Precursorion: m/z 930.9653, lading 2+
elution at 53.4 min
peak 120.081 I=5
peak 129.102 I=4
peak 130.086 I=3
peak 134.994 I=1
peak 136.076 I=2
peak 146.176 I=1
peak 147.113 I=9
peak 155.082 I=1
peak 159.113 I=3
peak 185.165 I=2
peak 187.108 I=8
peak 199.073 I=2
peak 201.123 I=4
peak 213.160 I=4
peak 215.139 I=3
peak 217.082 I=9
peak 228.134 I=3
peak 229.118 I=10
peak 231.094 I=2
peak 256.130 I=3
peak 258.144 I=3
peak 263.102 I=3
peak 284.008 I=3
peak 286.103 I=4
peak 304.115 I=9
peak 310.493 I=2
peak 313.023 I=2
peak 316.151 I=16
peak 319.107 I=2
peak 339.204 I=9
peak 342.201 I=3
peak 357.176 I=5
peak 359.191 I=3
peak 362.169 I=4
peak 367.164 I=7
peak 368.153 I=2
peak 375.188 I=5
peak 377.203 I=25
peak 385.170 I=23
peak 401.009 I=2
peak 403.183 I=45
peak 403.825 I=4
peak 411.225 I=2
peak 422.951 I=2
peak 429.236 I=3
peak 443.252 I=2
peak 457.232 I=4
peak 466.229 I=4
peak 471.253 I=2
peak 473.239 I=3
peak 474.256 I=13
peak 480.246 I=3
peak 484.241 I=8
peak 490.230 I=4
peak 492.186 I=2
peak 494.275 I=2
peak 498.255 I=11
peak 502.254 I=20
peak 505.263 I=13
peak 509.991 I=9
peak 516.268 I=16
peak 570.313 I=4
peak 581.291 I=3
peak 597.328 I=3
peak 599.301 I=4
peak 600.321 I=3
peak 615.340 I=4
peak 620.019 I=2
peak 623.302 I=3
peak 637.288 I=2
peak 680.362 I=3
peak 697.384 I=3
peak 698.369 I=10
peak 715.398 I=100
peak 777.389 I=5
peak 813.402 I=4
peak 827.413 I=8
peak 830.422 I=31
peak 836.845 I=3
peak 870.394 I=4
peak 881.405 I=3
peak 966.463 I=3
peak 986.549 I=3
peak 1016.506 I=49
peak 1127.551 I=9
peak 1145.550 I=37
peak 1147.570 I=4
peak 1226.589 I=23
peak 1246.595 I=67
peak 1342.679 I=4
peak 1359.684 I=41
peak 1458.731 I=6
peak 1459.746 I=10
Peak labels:
ion	m/z
y1	147.113
y3	377.203
y4	505.263
y6	715.398
y7	830.422
y8	1016.506
y9	1145.550
y10	1246.595
y11	1359.684
b2	187.108
b4	403.183
b5	502.254
b6	615.340
y1-H2O	129.102
y1-NH3	130.086
y2-H2O	258.144
y3-H2O	359.191
y6-H2O	697.384
y7-NH3	813.402
y9-H2O	1127.551
b3-H2O	256.130
b4-H2O	385.170
b5-H2O	484.241
b6-H2O	597.328
b7-H2O	698.369
b8-H2O	827.413
a2	159.113
a4	375.188
a5	474.256
internal-VL-CO	185.165
internal-SE-H2O	199.073
internal-EV-CO	201.123
internal-VL	213.160
internal-LT	215.139
internal-SE	217.082
internal-EV	229.118
internal-SSE-H2O	286.103
internal-SSE	304.115
internal-SEV	316.151
internal-PLQ	339.204
internal-EVL	342.201
internal-SEVL	429.236
internal-EVLT	443.252
First choice: VSSEVLTEWDPLQTEK 0.99
Modifications: none; Elemental formula: C82H129N19O30; Mass error: +0.4 ppm; Matched intensity: 75%; Backbone bonds with an ion: 11 of 15; Protein: Intraflagellar transport protein 43 homolog (IFT43, Q96FT9); Residues: 183-198; Measured neutral mass: 1859.916 Da; Order not shown by the fragments: V1-S2, S3-E4, P11-L12, T14-E15

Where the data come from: Organism of origin: Homo sapiens. The experiment used HCD for fragmentation.